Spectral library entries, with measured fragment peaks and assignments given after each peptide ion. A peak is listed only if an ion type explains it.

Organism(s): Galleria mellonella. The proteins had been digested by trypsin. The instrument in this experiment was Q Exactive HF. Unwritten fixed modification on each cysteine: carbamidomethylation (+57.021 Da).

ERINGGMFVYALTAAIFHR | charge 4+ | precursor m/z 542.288
207.1137 24 internal YA-28
215.1400 7 internal LT
219.1499 18 internal FV-28
235.1088 31 internal YA
235.1446 18 internal VY-28
247.1448 11 internal FV
263.1394 14 internal VY
268.1664 9 internal ALT-18
269.1253 5 b2-17
285.1343 4 internal FH
286.1496 3 b2
286.1775 5 internal ALT
295.1524 9 y2-17
305.6520 4 b6-17(2+)
312.1800 10 y2
334.1780 13 internal VYA
348.1926 5 internal YAL
357.2148 5 internal ALTA
357.7076 6 y6(2+)
408.2308 15 y7(2+)
410.2066 5 internal FVY
455.7700 5 y8-18(2+)
459.2473 41 y3
464.7714 9 y8(2+)
491.2851 5 y9-18(2+)
500.2924 10 y9(2+)
572.3326 27 y4
581.8235 11 y10(2+)
582.3249 12 y10(2+)+i
599.3254 12 a6
609.3143 5 b6-18
610.2996 3 b6-17
627.3226 68 b6
631.3549 4 y11(2+)
643.3690 54 y5
697.3813 4 y6-17
714.4075 59 y6
730.3679 47 a7
740.3542 4 b7-18
741.3419 5 b7-17
758.3636 86 b7
798.4315 4 y7-17
815.4555 100 y7
877.4390 30 a8
888.4131 4 b8-17
905.4328 52 b8
928.5394 46 y8
976.5053 13 a9
999.5775 26 y9
1004.5054 14 b9
1162.6351 11 y10
Probability: 99%